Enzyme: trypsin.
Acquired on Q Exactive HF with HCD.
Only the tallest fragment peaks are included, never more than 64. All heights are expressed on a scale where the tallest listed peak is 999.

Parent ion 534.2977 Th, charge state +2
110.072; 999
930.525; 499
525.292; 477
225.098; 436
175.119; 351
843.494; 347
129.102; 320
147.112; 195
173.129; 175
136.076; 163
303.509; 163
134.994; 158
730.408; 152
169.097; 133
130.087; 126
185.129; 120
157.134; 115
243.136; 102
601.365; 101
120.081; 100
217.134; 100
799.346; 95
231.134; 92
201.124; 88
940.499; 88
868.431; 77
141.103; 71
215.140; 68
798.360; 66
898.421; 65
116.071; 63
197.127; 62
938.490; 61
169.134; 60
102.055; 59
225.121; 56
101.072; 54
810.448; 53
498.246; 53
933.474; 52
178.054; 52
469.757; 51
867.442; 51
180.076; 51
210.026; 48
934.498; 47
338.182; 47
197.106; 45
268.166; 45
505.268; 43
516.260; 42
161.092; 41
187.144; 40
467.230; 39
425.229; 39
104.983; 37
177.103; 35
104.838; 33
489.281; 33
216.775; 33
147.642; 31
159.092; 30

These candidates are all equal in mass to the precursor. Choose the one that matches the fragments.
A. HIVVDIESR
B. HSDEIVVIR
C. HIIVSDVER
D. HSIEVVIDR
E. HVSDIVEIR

The answer is D. Matched b and y fragment ions: 2 for A, 4 for B, 2 for C, 8 for D and 2 for E.

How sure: very high, 98%
Fragment annotation: 175.119 (y1), 601.365 (y5), 730.408 (y6), 843.494 (y7), 930.525 (y8), 225.098 (b2), 338.182 (b3), 467.230 (b4), 243.136 (y4-NH3 2+), 197.106 (a2), 525.292 (parent-H2O 2+), 173.129 (internal-SI-CO), 201.124 (internal-SI), 102.055 (imm(E)), 110.072 (imm(H))